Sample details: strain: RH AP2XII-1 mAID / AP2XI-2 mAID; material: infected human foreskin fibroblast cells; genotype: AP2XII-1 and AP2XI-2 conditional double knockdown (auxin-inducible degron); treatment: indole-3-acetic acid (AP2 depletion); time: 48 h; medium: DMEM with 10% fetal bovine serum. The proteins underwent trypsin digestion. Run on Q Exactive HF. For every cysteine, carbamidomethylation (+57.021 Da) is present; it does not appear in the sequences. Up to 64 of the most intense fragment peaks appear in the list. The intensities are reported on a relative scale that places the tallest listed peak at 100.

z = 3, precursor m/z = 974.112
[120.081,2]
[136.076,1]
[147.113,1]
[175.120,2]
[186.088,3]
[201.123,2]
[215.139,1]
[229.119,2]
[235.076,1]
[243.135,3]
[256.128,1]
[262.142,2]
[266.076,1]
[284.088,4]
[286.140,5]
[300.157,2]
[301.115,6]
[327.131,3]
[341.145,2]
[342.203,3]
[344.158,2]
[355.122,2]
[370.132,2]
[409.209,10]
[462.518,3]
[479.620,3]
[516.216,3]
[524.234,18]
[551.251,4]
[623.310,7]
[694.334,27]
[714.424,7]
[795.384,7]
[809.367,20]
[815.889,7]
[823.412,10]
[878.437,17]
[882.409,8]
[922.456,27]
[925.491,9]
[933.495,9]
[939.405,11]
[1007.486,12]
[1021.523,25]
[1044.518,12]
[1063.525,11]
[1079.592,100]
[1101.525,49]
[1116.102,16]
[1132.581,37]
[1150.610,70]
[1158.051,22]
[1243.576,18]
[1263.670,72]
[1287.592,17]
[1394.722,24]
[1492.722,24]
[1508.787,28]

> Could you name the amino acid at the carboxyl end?
Lysine, symbol K.

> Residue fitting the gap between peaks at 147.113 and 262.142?
Observed 115.029, residue mass 115.027, matched to aspartate (D).

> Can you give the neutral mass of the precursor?
Multiplying (m/z − 1.00728) by 3 gives a neutral mass of 2919.314 Da.

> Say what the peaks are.
147.113: y1 +K, 262.142: y2 +D, 409.209: y3 +F, 524.234: y4 +D, 623.310: y5 +V, 694.334: y6 +A, 809.367: y7 +D, 922.456: y8 +L, 1021.523: y9 +V, 1492.722: y13, 1101.525: y20(2+), 1158.051: y21(2+) +L, 186.088: b2 +GQ, 301.115: b3 +D, 284.088: b3-17, 355.122: b4-17, 286.140: DAV internal, 300.157: LDA internal, 120.081: imm. F

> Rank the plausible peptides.
GQDASM[Oxidation]LDASAVEHEVDQVLDAVDFDK
Confidence: 99%

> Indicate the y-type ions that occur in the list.
y1, y2, y3, y4, y5, y6, y7, y8, y9, y13, y20 and y21.

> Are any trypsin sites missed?
No, none.

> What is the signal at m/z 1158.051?
Ion: y21(2+). m/z: 1158.051. Corresponds to the last 21 residues (LDASAVEHEVDQVLDAVDFDK), charge 2+.

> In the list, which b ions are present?
b2 and b3.